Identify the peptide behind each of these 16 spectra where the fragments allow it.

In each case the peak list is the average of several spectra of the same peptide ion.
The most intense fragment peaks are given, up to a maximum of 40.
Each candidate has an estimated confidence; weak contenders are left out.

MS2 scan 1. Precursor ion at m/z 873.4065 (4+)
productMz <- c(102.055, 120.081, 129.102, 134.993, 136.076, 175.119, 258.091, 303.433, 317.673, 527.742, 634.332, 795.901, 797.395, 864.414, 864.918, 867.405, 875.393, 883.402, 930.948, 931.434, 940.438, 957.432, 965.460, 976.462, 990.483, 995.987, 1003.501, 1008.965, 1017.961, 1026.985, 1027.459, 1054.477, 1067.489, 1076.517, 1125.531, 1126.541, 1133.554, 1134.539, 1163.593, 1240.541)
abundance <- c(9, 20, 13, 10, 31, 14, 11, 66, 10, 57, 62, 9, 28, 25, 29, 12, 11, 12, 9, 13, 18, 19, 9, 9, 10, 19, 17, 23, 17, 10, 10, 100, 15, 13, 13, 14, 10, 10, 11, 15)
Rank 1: EDM(+15.99)GLTLPHEHLFNDLSSVVDAPC(+57.02)YPFSQR (high)
Fragment matches:
m/z 1054.477: y8+
m/z 634.332: y5+
m/z 527.742: y8++
m/z 136.076: immonium Y
m/z 797.395: y6+
m/z 120.081: immonium F
m/z 957.432: y7+
m/z 1017.961: b18-H2O++
m/z 1067.489: b19-H2O++
m/z 1240.541: y10+
m/z 1126.541: y9+ isotope
m/z 175.119: y1+
m/z 931.434: b16-NH3++
m/z 1125.531: y9+
m/z 1076.517: b19++
m/z 883.402: b15++
m/z 258.091: int(PC(+57.02))
m/z 317.673: y5++
m/z 1026.985: b18++
m/z 930.948: b16-H2O++
m/z 102.055: a1+

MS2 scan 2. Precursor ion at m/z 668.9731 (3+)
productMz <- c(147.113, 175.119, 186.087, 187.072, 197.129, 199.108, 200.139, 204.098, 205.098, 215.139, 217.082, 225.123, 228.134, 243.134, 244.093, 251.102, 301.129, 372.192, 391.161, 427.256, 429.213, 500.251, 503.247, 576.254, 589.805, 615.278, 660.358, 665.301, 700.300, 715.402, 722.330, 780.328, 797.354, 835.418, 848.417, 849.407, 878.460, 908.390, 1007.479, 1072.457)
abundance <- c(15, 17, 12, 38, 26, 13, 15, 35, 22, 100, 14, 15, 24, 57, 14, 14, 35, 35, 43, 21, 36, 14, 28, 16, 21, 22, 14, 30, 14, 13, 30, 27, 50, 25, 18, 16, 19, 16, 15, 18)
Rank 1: ELFGADYANVQPHSGSQAN (low)
Fragment matches:
m/z 215.139: a2+
m/z 243.134: b2+
m/z 797.354: y8+
m/z 391.161: int(FGAD)
m/z 187.072: y2-NH3+
m/z 429.213: b4-H2O+
m/z 372.192: b3-H2O+
m/z 204.098: y2+
m/z 780.328: y8-NH3+
m/z 228.134: int(VQ)
m/z 615.278: b6-H2O+
m/z 205.098: int(FG)
m/z 849.407: b8-H2O+
m/z 908.390: y9-NH3+
m/z 1007.479: y10-NH3+
m/z 200.139: int(VQ-CO)
m/z 225.123: b2-H2O+
m/z 244.093: int(GAD)
m/z 700.300: y7+
m/z 500.251: b5-H2O+
m/z 186.087: y2-H2O+

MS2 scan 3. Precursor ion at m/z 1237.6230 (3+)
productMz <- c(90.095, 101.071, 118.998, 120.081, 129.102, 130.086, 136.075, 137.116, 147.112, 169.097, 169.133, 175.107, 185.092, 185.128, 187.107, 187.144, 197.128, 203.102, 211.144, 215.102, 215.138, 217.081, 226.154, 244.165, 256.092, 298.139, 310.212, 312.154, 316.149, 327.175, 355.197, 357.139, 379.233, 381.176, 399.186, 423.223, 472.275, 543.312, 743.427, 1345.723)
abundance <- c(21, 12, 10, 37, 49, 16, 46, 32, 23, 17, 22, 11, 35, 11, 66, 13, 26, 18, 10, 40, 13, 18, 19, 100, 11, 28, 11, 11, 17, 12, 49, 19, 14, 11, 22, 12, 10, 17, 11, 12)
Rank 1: DVTTGDTLCDPDAPIILERMEFPEPVISIAVEPK (high)
Fragment matches:
m/z 244.165: y2+
m/z 187.107: y3++
m/z 129.102: y1-H2O+
m/z 355.197: y3-H2O+
m/z 215.102: b2+
m/z 120.081: immonium F
m/z 185.092: int(TT-H2O)
m/z 298.139: b3-H2O+
m/z 197.128: int(PV)
m/z 147.112: y1+
m/z 169.133: int(PV-CO)
m/z 399.186: b4-H2O+
m/z 226.154: y2-H2O+
m/z 217.081: int(DT)
m/z 203.102: int(TT)
m/z 169.097: int(AP)
m/z 316.149: b3+
m/z 543.312: y5+
m/z 130.086: y1-NH3+
m/z 215.138: int(TL)
m/z 187.144: int(TL-CO)
m/z 423.223: int(PEPV)
m/z 1345.723: y24++
m/z 743.427: y7+
m/z 381.176: int(PDAP)
m/z 310.212: int(PVI)
m/z 175.107: int(TT-CO)
m/z 185.128: int(IA)
m/z 211.144: int(PI)
m/z 472.275: y4+

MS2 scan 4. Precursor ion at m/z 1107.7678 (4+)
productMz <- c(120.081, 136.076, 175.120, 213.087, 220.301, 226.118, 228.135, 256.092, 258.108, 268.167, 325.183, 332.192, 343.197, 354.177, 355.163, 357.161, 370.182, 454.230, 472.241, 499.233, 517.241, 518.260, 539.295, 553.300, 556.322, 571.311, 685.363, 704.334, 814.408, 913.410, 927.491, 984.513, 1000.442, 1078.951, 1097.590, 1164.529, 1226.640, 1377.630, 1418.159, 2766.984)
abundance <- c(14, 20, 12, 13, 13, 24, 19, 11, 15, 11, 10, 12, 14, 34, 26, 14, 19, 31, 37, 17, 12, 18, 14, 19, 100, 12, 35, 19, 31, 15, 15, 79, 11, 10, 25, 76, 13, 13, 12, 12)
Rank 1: E(-18.01)GSVVVPVC(+57.02)AAVEADIAELDDEERDEFM(+15.99)QELGLEEPGLNR (high)
Fragment matches:
m/z 556.322: y5+
m/z 984.513: y9+
m/z 685.363: y6+
m/z 454.230: b5+
m/z 814.408: y7+
m/z 355.163: b4+
m/z 1097.590: y10+
m/z 553.300: b6+
m/z 228.135: int(LN)
m/z 499.233: int(PVC(+57.02)AA)
m/z 927.491: y8+
m/z 258.108: int(QE)
m/z 343.197: int(GSVV)
m/z 357.161: int(PVC(+57.02))
m/z 539.295: y5-NH3+
m/z 120.081: immonium F
m/z 1226.640: y11+
m/z 175.120: y1+
m/z 256.092: b3+
m/z 268.167: int(PGL)

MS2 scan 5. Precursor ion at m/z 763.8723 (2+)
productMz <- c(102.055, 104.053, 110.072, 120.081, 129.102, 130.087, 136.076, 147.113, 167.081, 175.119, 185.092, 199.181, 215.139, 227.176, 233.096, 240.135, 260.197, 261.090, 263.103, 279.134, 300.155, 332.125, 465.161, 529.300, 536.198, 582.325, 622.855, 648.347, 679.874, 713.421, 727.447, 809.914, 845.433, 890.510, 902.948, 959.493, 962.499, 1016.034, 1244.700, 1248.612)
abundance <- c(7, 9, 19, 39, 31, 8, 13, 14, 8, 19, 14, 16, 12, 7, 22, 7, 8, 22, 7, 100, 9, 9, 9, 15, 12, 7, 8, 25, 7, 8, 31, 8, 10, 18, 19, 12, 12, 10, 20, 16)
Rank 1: DSFDALASAEKLPY (low)
Fragment matches:
m/z 279.134: y2+
m/z 120.081: immonium F
m/z 1248.612: b12+
m/z 136.076: immonium Y
m/z 536.198: b5+
m/z 465.161: b4+
m/z 332.125: b3-H2O+
m/z 300.155: int(DAL)
m/z 102.055: immonium E

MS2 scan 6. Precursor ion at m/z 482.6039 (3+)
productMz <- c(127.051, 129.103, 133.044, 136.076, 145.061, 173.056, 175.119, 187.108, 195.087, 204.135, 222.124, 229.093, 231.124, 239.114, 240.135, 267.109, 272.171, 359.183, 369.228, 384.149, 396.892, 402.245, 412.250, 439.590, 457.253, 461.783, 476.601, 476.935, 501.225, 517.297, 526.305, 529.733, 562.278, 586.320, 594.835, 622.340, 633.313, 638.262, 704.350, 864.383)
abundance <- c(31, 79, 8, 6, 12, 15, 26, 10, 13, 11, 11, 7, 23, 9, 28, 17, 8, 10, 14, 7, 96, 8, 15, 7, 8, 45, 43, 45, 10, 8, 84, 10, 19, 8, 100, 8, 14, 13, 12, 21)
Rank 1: EKHEVALNRPPR (very high)
Fragment matches:
m/z 594.835: y10++
m/z 396.892: y10+++
m/z 526.305: y9++
m/z 476.935: parent-H2O+++ isotope
m/z 461.783: y8++
m/z 476.601: parent-H2O+++
m/z 240.135: b2-H2O+
m/z 175.119: y1+
m/z 267.109: int(HE)
m/z 412.250: y7++
m/z 369.228: y3+
m/z 239.114: int(HE-CO)
m/z 517.297: y9-H2O++
m/z 586.320: y10-NH3++
m/z 622.340: y5-NH3+
m/z 272.171: y2+
m/z 439.590: y11+++

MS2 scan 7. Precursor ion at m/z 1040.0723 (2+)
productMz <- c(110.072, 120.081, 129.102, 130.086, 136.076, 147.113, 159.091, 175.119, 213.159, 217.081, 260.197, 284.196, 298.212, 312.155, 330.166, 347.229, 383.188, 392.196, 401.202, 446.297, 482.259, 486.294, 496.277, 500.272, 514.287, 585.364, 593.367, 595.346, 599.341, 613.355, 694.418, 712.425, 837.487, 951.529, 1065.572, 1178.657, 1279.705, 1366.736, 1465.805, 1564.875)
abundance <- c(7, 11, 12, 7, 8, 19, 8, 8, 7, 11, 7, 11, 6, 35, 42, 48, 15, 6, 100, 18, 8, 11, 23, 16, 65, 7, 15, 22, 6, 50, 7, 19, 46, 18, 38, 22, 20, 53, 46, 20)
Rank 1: DTIALVVSTLN(+0.98)NPFFVSLK (high)
Fragment matches:
m/z 401.202: b4+
m/z 514.287: b5+
m/z 613.355: b6+
m/z 347.229: y3+
m/z 837.487: y7+
m/z 330.166: b3+
m/z 312.155: b3-H2O+
m/z 496.277: b5-H2O+
m/z 595.346: b6-H2O+
m/z 147.113: y1+
m/z 712.425: b7+
m/z 446.297: y4+
m/z 951.529: y8+
m/z 593.367: y5+
m/z 383.188: b4-H2O+
m/z 129.102: y1-H2O+
m/z 217.081: b2+
m/z 486.294: a5+
m/z 120.081: immonium F
m/z 284.196: int(ALV)
m/z 585.364: a6+
m/z 260.197: y2+
m/z 213.159: int(LV)
m/z 694.418: b7-H2O+
m/z 130.086: y1-NH3+
m/z 298.212: int(IAL)
m/z 392.196: int(PFF)

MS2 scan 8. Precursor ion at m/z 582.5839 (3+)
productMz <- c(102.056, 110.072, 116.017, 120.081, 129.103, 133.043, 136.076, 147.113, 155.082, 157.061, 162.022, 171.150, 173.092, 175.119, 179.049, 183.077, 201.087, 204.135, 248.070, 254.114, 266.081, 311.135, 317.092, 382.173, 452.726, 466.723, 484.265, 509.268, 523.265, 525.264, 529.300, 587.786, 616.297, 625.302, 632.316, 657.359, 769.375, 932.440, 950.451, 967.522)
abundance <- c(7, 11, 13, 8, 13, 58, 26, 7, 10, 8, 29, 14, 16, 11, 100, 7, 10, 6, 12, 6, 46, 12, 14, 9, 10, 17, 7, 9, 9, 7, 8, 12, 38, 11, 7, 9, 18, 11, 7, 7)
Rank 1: EAAGAIHHYLEGAC(+57.02)SC(+57.02) (high)
Fragment matches:
m/z 179.049: y1+
m/z 133.043: immonium C(cam)
m/z 266.081: y2+
m/z 616.297: b12-H2O++
m/z 136.076: immonium Y
m/z 769.375: b8-H2O+
m/z 466.723: b9-H2O++
m/z 173.092: a2+
m/z 587.786: b11-H2O++
m/z 311.135: b4-H2O+
m/z 248.070: y2-H2O+
m/z 625.302: b12++
m/z 932.440: b9-H2O+
m/z 110.072: immonium H
m/z 201.087: b2+
m/z 382.173: b5-H2O+
m/z 523.265: b10-H2O++
m/z 632.316: b7-H2O+
m/z 950.451: b9+
m/z 183.077: b2-H2O+
m/z 102.056: a1+
m/z 254.114: b3-H2O+

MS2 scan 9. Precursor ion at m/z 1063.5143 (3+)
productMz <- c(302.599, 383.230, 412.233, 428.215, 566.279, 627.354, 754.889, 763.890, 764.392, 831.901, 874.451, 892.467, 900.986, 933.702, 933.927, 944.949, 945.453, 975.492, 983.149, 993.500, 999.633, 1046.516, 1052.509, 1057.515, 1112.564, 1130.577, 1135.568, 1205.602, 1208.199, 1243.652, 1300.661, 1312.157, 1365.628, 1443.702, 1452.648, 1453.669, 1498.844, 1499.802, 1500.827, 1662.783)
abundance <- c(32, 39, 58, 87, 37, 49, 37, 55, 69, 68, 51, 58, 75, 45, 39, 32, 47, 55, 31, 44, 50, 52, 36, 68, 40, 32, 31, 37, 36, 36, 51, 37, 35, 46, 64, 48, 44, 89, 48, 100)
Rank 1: ELEGHNVLTHLGPEPLSDDFNGEYLHQK (high)
Fragment matches:
m/z 1662.783: y14+
m/z 764.392: b14++ isotope
m/z 831.901: y14++
m/z 1057.515: parent-H2O+++
m/z 1452.648: y12+
m/z 892.467: b8+
m/z 412.233: y3+
m/z 975.492: b9-H2O+
m/z 763.890: b14++
m/z 1300.661: b12+
m/z 874.451: y7+
m/z 1453.669: y12+ isotope
m/z 945.453: y16++ isotope
m/z 993.500: b9+
m/z 1112.564: b10-H2O+
m/z 754.889: b14-H2O++
m/z 1205.602: y21++
m/z 1312.157: y23++
m/z 566.279: b5+
m/z 1243.652: b11+
m/z 1365.628: y11+
m/z 1130.577: b10+
m/z 944.949: y16++
m/z 1135.568: y9+

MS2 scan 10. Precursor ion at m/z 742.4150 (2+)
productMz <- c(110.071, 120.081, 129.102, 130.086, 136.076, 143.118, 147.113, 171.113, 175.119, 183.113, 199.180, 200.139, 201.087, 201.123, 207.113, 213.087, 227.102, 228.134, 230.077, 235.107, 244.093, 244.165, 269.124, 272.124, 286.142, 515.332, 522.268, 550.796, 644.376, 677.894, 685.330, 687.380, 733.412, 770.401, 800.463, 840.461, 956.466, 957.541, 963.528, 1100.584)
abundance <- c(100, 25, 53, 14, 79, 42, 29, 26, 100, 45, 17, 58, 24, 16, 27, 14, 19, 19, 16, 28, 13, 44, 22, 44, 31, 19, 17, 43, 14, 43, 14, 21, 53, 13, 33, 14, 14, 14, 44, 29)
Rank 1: ERLQALEIINER (high)
Fragment matches:
m/z 175.119: y1+
m/z 733.412: parent-H2O++
m/z 677.894: y11++
m/z 269.124: b2-NH3+
m/z 644.376: y5+
m/z 840.461: b7+
m/z 957.541: y8+

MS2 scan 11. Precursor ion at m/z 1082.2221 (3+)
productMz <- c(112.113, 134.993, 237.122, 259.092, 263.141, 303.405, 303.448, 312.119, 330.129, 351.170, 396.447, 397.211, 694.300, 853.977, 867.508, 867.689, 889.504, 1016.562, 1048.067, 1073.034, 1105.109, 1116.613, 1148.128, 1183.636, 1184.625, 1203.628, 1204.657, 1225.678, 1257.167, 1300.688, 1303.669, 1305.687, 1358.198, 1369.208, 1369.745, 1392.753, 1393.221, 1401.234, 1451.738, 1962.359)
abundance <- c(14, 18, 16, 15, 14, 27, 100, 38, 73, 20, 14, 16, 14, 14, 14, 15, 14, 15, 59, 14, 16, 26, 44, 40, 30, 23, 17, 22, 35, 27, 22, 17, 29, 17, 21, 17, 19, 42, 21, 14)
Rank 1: EEAISN(+0.98)SFASLGLM(+15.99)AAQIQSQIAGRPLPEAK (high)
Fragment matches:
m/z 330.129: b3+
m/z 1048.067: y20++
m/z 1148.128: y22++
m/z 1401.234: b27++
m/z 1183.636: y23++
m/z 312.119: b3-H2O+
m/z 1257.167: y24++
m/z 1358.198: y26++
m/z 1300.688: y25++
m/z 1393.221: y27-NH3++
m/z 259.092: b2+
m/z 889.504: y17++
m/z 853.977: y16++
m/z 867.508: y8+

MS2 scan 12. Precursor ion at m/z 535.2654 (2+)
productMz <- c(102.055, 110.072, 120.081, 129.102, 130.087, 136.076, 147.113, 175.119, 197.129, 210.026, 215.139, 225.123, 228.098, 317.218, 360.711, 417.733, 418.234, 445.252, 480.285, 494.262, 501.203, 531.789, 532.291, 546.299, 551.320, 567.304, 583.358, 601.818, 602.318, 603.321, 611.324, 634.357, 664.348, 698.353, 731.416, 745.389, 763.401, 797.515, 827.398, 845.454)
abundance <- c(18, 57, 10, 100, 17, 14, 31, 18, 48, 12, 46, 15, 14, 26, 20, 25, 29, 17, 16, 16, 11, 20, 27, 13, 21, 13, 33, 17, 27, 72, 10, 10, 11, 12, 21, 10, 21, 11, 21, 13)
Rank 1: EIEM(+15.99)AYGLK (very high)
Fragment matches:
m/z 129.102: y1-H2O+
m/z 215.139: a2+
m/z 147.113: y1+
m/z 317.218: y3+
m/z 827.398: y7+
m/z 763.401: y7-CH4SO+
m/z 551.320: y5+
m/z 102.055: a1+
m/z 130.087: y1-NH3+
m/z 480.285: y4+
m/z 225.123: b2-H2O+
m/z 136.076: immonium Y
m/z 698.353: y6+
m/z 501.203: b4-H2O+
m/z 634.357: y6-CH4SO+

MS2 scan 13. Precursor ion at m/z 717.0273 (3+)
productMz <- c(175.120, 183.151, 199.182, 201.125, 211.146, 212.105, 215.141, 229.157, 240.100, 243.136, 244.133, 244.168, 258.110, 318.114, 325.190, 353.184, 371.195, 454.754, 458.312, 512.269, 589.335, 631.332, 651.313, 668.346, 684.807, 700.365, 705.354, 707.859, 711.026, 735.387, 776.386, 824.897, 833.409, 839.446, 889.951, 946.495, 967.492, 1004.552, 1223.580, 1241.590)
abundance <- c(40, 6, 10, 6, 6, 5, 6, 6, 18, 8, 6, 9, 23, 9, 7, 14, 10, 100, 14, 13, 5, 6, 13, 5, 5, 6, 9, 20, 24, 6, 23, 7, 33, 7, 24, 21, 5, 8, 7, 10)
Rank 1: EQLLNHLYDDYRVVTDR (very high)
Fragment matches:
m/z 454.754: y7++
m/z 175.120: y1+
m/z 833.409: y13++
m/z 711.026: parent-H2O+++
m/z 889.951: y14++
m/z 776.386: y12++
m/z 258.110: b2+
m/z 946.495: y15++
m/z 707.859: y11++
m/z 240.100: b2-H2O+
m/z 353.184: b3-H2O+
m/z 512.269: y8++
m/z 651.313: y10++
m/z 371.195: b3+
m/z 1241.590: b10+
m/z 824.897: y13-NH3++
m/z 1223.580: b10-H2O+
m/z 631.332: y15+++
m/z 735.387: b6+
m/z 201.125: int(VT)
m/z 589.335: y5+

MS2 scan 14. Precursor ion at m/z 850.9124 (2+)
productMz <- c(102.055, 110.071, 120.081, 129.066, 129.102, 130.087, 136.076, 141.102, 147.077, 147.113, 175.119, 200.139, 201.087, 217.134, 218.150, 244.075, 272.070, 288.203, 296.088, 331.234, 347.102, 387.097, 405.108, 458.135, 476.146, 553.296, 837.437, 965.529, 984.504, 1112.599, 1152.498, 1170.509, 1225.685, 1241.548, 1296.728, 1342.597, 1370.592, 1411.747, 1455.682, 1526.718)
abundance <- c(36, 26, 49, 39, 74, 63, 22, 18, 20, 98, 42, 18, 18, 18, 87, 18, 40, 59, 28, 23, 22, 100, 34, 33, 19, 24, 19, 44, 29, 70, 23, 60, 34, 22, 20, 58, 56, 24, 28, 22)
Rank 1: EC(+57.02)DALFALLDAELAK plus a sodium ion in place of a proton (+21.982 Da), site not determined (very high)
Fragment matches:
m/z 387.097: b3-H2O+
m/z 147.113: y1+
m/z 218.150: y2+
m/z 129.102: y1-H2O+
m/z 1112.599: y10+
m/z 130.087: y1-NH3+
m/z 1170.509: b10+
m/z 1342.597: a12+
m/z 1370.592: b12+
m/z 120.081: immonium F
m/z 965.529: y9+
m/z 272.070: b2-H2O+
m/z 102.055: a1+
m/z 1225.685: y11+
m/z 405.108: b3+
m/z 458.135: b4-H2O+
m/z 1411.747: y13+
m/z 1152.498: b10-H2O+
m/z 331.234: y3+
m/z 347.102: int(C(+57.02)DA)
m/z 1241.548: b11+
m/z 1296.728: y12+
m/z 476.146: b4+
m/z 201.087: int(AE)
m/z 200.139: y2-H2O+

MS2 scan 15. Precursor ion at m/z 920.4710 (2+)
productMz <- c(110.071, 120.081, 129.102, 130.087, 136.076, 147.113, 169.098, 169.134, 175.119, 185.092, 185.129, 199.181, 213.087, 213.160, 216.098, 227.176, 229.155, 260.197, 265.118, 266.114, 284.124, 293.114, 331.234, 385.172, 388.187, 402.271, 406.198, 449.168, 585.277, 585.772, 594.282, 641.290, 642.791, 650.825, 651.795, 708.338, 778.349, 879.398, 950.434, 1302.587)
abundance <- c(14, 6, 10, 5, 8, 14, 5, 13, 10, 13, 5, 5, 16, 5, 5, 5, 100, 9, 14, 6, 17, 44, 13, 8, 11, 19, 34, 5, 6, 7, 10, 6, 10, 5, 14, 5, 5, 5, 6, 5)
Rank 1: DPATGQAHTAHTNLPVPL (very high)
Fragment matches:
m/z 229.155: y2+
m/z 284.124: b3+
m/z 213.087: b2+
m/z 651.795: b13++
m/z 110.071: immonium H
m/z 185.092: a2+
m/z 642.791: b13-H2O++
m/z 385.172: b4+
m/z 585.772: b12-H2O++
m/z 950.434: b10+
m/z 266.114: b3-H2O+
m/z 641.290: b7+
m/z 1302.587: b13+
m/z 169.098: int(PA)
m/z 708.338: b14++
m/z 216.098: int(TN)
m/z 778.349: b8+
m/z 879.398: b9+

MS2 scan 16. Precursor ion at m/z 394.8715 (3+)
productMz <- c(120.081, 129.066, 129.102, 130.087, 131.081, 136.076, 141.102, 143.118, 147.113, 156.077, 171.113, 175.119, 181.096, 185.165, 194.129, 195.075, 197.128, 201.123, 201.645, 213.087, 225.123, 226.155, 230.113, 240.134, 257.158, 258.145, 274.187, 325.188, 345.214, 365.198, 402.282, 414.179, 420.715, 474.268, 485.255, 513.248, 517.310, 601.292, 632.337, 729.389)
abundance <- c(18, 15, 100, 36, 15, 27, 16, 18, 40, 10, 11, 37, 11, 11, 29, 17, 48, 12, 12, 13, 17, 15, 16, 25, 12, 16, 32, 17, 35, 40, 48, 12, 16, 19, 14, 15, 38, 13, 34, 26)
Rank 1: EEPAAATPAPTK (moderate)
Fragment matches:
m/z 129.102: y1-H2O+
m/z 147.113: y1+
m/z 130.087: y1-NH3+
m/z 345.214: y3+
m/z 257.158: y5++

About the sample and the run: Sampled organism(s): Escherichia coli. Fragment ions were generated by HCD.